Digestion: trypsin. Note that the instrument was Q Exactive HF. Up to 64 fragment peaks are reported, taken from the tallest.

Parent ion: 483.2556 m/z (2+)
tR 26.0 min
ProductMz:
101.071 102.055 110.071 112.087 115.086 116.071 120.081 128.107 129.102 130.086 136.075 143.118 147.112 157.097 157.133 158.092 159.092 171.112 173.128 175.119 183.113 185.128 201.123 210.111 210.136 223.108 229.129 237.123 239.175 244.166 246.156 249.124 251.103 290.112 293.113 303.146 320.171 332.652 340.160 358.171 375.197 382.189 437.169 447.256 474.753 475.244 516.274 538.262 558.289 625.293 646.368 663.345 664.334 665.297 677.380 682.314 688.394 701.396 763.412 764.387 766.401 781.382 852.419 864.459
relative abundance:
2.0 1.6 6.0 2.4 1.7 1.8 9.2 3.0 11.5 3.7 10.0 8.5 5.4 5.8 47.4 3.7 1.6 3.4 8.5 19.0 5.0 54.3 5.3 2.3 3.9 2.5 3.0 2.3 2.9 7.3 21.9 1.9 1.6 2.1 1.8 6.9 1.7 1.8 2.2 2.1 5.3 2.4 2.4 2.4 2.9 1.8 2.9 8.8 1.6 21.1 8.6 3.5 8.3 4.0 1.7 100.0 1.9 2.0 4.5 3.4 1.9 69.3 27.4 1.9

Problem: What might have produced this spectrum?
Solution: LAVGSYEAR 99%

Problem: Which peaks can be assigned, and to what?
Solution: y6 (682.314); y7 (781.382); b2 (185.128); a2 (157.133); y8 (852.419); y2 (246.156); y5 (625.293); y1 (175.119); internal VG-CO (129.102); Y immonium (136.075); y4 (538.262); internal AV-CO (143.118); internal VG (157.097); y3 (375.197); y1-NH3 (158.092); internal AV (171.112); y2-NH3 (229.129); internal SY-CO (223.108); internal GSYE (437.169); R-NH3 immonium (112.087); y7-H2O++ (382.189); y3-NH3 (358.171); y6-H2O++ (332.652); internal YE (293.113); internal SY (251.103); E immonium (102.055)

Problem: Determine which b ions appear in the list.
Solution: b2.

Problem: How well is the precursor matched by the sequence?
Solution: Calculated m/z 483.2562 implies an error of -1.2 ppm.